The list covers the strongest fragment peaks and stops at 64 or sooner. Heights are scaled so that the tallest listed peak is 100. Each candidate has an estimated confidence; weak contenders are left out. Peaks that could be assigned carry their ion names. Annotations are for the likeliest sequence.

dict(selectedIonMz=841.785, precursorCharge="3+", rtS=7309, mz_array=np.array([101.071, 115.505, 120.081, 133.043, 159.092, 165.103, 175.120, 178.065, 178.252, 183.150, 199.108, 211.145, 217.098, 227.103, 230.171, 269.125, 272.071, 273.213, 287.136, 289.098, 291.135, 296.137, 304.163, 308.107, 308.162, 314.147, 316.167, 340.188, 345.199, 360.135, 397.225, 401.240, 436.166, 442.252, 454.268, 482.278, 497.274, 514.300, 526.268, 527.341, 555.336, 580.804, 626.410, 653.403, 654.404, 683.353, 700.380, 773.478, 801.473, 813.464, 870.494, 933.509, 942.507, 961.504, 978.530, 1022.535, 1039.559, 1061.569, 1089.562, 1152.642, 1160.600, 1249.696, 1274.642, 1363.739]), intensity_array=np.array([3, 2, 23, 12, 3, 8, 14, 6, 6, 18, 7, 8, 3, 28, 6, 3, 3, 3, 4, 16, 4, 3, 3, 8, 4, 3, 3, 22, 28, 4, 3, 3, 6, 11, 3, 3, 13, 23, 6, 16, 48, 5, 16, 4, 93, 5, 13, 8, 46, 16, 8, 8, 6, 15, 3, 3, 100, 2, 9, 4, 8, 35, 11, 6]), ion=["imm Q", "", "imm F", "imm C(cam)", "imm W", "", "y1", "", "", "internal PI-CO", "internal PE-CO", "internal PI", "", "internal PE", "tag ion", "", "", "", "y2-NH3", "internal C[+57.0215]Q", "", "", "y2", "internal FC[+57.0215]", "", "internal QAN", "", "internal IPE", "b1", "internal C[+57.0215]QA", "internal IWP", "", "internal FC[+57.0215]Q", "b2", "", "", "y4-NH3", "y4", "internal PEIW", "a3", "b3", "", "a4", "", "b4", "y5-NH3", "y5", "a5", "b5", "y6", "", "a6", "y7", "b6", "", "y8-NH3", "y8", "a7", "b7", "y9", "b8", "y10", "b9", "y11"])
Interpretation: [+229.1629]-DPIVFC[+57.0215]QANPIPEIWPIER - secure
Bonds covered: 17 of 18
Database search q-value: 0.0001
Protein: Malate dehydrogenase (Oxaloacetate-decarboxylating) (NADP(+)) (Dhaf_3085, B8G047)
Protein positions: 284-302
Measured neutral mass: 2522.333 Da

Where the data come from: This one is from Desulfitobacterium hafniense DCB-2. The protease used was trypsin. Data were collected with HCD fragmentation on Orbitrap Fusion Lumos.